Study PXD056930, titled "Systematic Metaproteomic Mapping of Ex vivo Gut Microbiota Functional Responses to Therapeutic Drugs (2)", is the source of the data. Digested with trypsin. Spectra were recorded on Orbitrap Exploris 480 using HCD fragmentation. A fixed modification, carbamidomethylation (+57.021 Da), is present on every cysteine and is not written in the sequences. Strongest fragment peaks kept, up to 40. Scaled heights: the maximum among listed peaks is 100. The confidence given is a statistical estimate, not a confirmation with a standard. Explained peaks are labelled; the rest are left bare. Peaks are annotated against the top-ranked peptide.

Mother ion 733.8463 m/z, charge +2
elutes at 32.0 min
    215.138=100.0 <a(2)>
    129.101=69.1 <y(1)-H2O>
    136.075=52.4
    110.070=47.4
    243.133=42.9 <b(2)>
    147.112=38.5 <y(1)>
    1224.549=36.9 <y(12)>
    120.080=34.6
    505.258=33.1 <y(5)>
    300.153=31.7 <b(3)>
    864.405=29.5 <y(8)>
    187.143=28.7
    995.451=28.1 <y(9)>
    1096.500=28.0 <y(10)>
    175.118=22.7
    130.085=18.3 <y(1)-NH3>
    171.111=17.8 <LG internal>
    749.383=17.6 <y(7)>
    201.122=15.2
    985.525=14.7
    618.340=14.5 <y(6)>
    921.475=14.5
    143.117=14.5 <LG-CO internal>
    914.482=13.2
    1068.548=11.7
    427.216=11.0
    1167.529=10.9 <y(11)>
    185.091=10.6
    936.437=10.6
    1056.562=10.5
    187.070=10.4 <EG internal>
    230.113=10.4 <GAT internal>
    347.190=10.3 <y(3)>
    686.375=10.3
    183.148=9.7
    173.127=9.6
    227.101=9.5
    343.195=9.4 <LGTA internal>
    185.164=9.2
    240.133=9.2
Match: LEGATMDMLGTAEK, probability 99%
Modified residues: none
Formula: C60H103N15O23S2
Explained intensity: 62%
Bond coverage: 10 of 13
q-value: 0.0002
Order not shown by the fragments: L1-E2, G10-T11, A12-E13